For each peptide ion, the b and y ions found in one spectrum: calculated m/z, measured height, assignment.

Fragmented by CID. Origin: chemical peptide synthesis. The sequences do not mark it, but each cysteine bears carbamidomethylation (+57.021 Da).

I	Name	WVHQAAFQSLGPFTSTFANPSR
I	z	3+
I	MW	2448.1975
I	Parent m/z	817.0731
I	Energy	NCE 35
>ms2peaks
> 237.127;1 y4^2+
> 262.151;3 y2
> 276.140;4 b4^2+
> 286.155;1 b2
> 346.180;3 y6^2+
> 347.177;5 b6^2+
> 359.204;36 y3
> 396.704;2 y7^2+
> 423.214;6 b3
> 440.220;3 y8^2+
> 473.247;42 y4
> 484.741;6 b8^2+
> 490.743;3 y9^2+
> 528.257;12 b9^2+
> 544.284;46 y5
> 551.273;3 b4
> 564.278;3 y10^2+
> 584.799;6 b10^2+
> 612.804;60 y11^2+
> 613.309;46 b11^2+
> 622.310;9 b5
> 641.315;30 y12^2+
> 661.836;8 b12^2+
> 691.352;36 y6
> 693.347;11 b6
> 697.857;15 y13^2+
> 735.370;19 b13^2+
> 741.373;21 y14^2+
> 785.894;35 b14^2+
> 792.400;38 y7
> 805.402;91 y15^2+
> 829.410;4 b15^2+
> 840.415;8 b7
> 879.432;59 y8
> 914.455;2 y17^2+
> 953.468;29 b17^2+
> 968.474;12 b8
> 980.480;41 y9
> 988.986;71 b18^2+
> 1014.003;5 y19^2+
> 1046.008;100 b19^2+
> 1055.506;12 b9
> 1082.532;8 y20^2+
> 1127.548;6 y10
> 1132.066;6 y21^2+
> 1138.050;4 b21^2+
> 1168.590;31 b10
> 1224.601;33 y11
> 1225.611;55 b11
> 1281.622;44 y12
> 1322.664;2 b12
> 1394.706;1 y13
> 1469.732;2 b13
> 1481.738;2 y14
> 1570.780;1 b14
> 1657.812;1 b15

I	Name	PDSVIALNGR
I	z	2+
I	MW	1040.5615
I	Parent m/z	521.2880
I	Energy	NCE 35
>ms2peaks
> 175.119;2 y1
> 213.087;17 b2
> 232.140;5 y2
> 300.119;17 b3
> 322.198;1 y6^2+
> 346.183;27 y3
> 399.187;30 b4
> 415.248;1 y8^2+
> 459.267;44 y4
> 512.271;82 b5
> 530.305;92 y5
> 583.309;18 b6
> 643.389;100 y6
> 696.393;10 b7
> 742.457;13 y7
> 810.436;2 b8
> 829.489;37 y8
> 867.457;1 b9
> 944.516;7 y9

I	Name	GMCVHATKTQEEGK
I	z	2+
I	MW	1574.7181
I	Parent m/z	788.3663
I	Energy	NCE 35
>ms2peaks
> 333.177;8 y3
> 349.100;20 b3
> 379.160;1 b7^2+
> 448.168;4 b4
> 460.738;1 y8^2+
> 462.219;10 y4
> 496.256;2 y9^2+
> 557.760;8 b10^2+
> 564.786;30 y10^2+
> 585.227;50 b5
> 590.278;9 y5
> 614.320;11 y11^2+
> 622.282;4 b11^2+
> 656.264;52 b6
> 686.803;25 b12^2+
> 691.326;44 y6
> 694.335;46 y12^2+
> 715.314;18 b13^2+
> 757.312;46 b7
> 759.856;4 y13^2+
> 819.421;26 y7
> 885.407;18 b8
> 920.468;75 y8
> 986.455;10 b9
> 991.505;93 y9
> 1114.513;14 b10
> 1128.564;100 y10
> 1227.633;14 y11
> 1243.556;26 b11
> 1372.598;29 b12
> 1387.663;3 y12
> 1429.620;3 b13

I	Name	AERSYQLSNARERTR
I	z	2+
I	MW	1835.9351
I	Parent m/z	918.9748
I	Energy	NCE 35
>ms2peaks
> 276.167;3 y2
> 357.188;3 b3
> 432.268;8 y3
> 444.220;1 b4
> 495.265;1 y8^2+
> 525.254;4 b9^2+
> 551.807;1 y9^2+
> 561.310;5 y4
> 607.283;2 b5
> 615.837;1 y10^2+
> 638.823;1 b11^2+
> 697.368;2 y11^2+
> 703.345;5 b12^2+
> 717.411;2 y5
> 735.342;4 b6
> 740.884;19 y12^2+
> 781.395;61 b13^2+
> 788.449;12 y6
> 818.935;100 y13^2+
> 831.919;89 b14^2+
> 848.426;4 b7
> 883.456;9 y14^2+
> 902.492;85 y7
> 935.458;1 b8
> 989.523;1 y8
> 1049.501;14 b9
> 1102.608;2 y9
> 1120.538;4 b10
> 1230.666;1 y10
> 1276.639;54 b11
> 1393.729;1 y11
> 1405.682;7 b12
> 1480.761;2 y12
> 1561.783;4 b13
> 1662.831;1 b14

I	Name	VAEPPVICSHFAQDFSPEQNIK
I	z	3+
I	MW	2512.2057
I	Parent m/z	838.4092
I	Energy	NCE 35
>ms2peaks
> 260.197;9 y2
> 300.155;27 b3
> 316.174;4 y5^2+
> 364.701;6 y6^2+
> 374.240;14 y3
> 397.208;17 b4
> 481.751;9 y8^2+
> 494.261;7 b5
> 502.298;3 y4
> 539.264;7 y9^2+
> 545.771;9 b10^2+
> 593.329;8 b6
> 603.293;23 y10^2+
> 619.305;13 b11^2+
> 631.341;13 y5
> 638.812;4 y11^2+
> 654.824;10 b12^2+
> 706.413;38 b7
> 712.346;9 y12^2+
> 718.853;28 b13^2+
> 728.394;100 y6
> 776.367;73 b14^2+
> 815.426;99 y7
> 824.392;62 y14^2+
> 849.901;8 b15^2+
> 866.444;7 b8
> 904.407;59 y15^2+
> 941.943;19 b17^2+
> 953.476;10 b9
> 962.494;44 y8
> 1006.465;42 b18^2+
> 1070.494;11 b19^2+
> 1077.521;37 y9
> 1090.535;11 b10
> 1127.515;2 b20^2+
> 1184.057;17 b21^2+
> 1205.580;10 y10
> 1237.603;5 b11
> 1308.641;3 b12
> 1436.699;5 b13
> 1551.726;2 b14
> 1560.744;3 y13

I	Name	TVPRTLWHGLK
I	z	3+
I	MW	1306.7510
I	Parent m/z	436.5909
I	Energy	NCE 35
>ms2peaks
> 147.113;1 y1
> 159.113;1 y3^2+
> 201.123;6 b2
> 260.197;1 y2
> 278.166;1 b5^2+
> 298.176;1 b3
> 317.218;1 y3
> 320.682;1 y5^2+
> 334.708;1 b6^2+
> 377.224;1 y6^2+
> 427.748;4 y7^2+
> 454.277;1 y4
> 496.277;1 b8^2+
> 505.798;1 y8^2+
> 524.788;4 b9^2+
> 554.325;100 y9^2+
> 581.330;1 b10^2+
> 640.357;1 y5
> 668.409;1 b6
> 753.441;1 y6
> 854.488;1 y7
> 991.547;1 b8

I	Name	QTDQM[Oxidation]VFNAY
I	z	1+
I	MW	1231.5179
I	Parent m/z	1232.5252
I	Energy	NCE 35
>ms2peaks
> 345.140;1 b3
> 473.199;1 b4
> 514.230;3 y4
> 613.298;3 y5
> 620.234;11 b5
> 719.303;31 b6
> 760.333;9 y6
> 866.371;34 b7
> 888.392;11 y7
> 980.414;45 b8
> 1003.419;3 y8
> 1051.451;100 b9
> 1104.467;2 y9

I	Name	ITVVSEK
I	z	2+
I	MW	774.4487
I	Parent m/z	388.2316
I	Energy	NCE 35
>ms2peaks
> 147.113;1 y1
> 215.139;34 b2
> 276.155;1 y2
> 281.166;2 y5^2+
> 314.207;2 b3
> 331.690;1 y6^2+
> 363.187;7 y3
> 413.276;2 b4
> 462.256;17 y4
> 500.308;1 b5
> 561.324;100 y5
> 629.350;1 b6
> 662.372;23 y6